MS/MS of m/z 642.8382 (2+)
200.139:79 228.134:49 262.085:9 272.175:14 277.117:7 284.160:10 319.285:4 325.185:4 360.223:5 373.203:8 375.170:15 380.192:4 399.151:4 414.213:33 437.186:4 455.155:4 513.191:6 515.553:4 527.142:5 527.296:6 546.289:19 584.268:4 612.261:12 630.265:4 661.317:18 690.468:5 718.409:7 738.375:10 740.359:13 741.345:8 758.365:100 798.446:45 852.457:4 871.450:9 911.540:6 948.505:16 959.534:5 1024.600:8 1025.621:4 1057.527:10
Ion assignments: 200.139 a2, 228.134 b2, 360.223 y3, 399.151 PDGE internal, 414.213 b3, 513.191 PDGEN internal, 527.296 b4, 546.289 y5, 612.261 PDGENV internal, 661.317 y6, 740.359 y7-18, 741.345 y7-17, 758.365 y7, 871.450 y8, 1057.527 y9
Peptide call: (+57.02)-GIWIPDGENVK
Posterior probability: 0.70

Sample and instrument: The biological source of the sample is Homo sapiens. The sample: strain: HEK293T; material: cells; genotype: HER2 and HA-CB2R overexpression. Peptides were produced with trypsin as the protease. MS2 spectra: HCD, acquired on Q Exactive.